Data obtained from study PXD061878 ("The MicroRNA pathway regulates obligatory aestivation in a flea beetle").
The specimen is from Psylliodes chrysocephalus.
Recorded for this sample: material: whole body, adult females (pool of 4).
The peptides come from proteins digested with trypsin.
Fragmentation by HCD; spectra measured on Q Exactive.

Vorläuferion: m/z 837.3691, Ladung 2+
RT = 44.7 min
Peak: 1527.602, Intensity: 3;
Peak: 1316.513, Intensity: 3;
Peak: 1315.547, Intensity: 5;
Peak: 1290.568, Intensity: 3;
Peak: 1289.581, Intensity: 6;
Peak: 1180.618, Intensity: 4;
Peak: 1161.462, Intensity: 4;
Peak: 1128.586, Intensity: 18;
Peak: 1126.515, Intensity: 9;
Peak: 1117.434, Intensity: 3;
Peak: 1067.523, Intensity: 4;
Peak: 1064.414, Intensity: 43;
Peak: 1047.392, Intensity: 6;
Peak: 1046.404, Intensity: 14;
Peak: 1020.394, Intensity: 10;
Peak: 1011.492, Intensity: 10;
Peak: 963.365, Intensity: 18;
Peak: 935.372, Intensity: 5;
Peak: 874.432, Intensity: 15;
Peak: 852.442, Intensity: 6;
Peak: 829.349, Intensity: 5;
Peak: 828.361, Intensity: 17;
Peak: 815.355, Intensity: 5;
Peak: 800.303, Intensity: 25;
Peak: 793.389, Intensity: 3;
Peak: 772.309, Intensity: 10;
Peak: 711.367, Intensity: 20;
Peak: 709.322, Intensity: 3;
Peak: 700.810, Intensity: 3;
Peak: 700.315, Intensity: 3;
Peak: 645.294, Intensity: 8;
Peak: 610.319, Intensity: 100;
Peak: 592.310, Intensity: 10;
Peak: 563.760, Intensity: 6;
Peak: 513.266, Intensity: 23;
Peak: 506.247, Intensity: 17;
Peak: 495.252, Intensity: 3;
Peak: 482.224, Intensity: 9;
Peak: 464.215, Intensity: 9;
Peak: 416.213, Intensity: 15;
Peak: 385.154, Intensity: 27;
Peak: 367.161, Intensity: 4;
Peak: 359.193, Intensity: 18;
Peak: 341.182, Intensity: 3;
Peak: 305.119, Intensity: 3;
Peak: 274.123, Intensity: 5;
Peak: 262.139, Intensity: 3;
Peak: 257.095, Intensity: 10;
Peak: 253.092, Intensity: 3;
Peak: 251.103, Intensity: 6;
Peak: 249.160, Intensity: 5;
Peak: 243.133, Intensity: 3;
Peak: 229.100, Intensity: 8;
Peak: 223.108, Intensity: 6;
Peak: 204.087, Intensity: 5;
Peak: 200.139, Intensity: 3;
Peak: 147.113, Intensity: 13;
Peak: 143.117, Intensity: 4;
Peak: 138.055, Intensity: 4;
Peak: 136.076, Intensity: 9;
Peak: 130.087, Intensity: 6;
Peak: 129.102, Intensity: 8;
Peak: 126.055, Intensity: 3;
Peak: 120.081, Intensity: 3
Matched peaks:
* 129.102 = y1-18
* 130.087 = y1-17
* 136.076 = Y immonium
* 147.113 = y1
* 229.100 = a2
* 253.092 = int(DH)
* 257.095 = b2
* 262.139 = y2
* 341.182 = y3-18
* 359.193 = y3
* 367.161 = int(PGPD)
* 385.154 = b3
* 416.213 = y4
* 464.215 = int(PPGPD)
* 495.252 = y5-18
* 506.247 = y9^2
* 513.266 = y5
* 563.760 = y10^2
* 592.310 = y6-18
* 610.319 = y6
* 645.294 = y11^2
* 700.315 = y12-18^2
* 700.810 = y12-17^2
* 709.322 = y12^2
* 711.367 = y7
* 772.309 = a6
* 800.303 = b6
* 828.361 = p-18^2
* 874.432 = y8
* 935.372 = a7
* 963.365 = b7
* 1011.492 = y9
* 1046.404 = b8-18
* 1047.392 = b8-17
* 1064.414 = b8
* 1126.515 = y10
* 1161.462 = b9
* 1289.581 = y11
* 1315.547 = b11
Top hit: C[Pyro-carbamidomethyl]LQYDHYTPPGPDK
ID confidence: 0.75